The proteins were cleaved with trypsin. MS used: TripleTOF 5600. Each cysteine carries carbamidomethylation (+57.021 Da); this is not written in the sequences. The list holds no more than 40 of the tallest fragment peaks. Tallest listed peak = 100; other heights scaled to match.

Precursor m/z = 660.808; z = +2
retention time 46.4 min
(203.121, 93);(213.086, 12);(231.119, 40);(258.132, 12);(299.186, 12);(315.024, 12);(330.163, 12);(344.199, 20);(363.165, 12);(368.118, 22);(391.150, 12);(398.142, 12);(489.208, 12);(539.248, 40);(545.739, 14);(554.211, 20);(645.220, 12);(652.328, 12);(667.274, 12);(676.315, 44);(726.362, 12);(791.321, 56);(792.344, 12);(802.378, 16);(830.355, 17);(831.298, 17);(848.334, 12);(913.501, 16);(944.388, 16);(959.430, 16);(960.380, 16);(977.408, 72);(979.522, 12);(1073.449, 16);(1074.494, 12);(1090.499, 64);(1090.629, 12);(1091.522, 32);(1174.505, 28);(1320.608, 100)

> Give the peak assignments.
539.248	y4
676.315	y5 +H
791.321	y6 +D
977.408	y7 +W
489.208	y7 2+
1090.499	y8 +L
231.119	b2 +MV
344.199	b3 +L
1174.505	b9
960.380	y7-NH3
1073.449	y8-NH3
203.121	a2
1320.608	p
368.118	internal DHD

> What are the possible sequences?
MVLWDHDYNK
Match confidence: high, 99%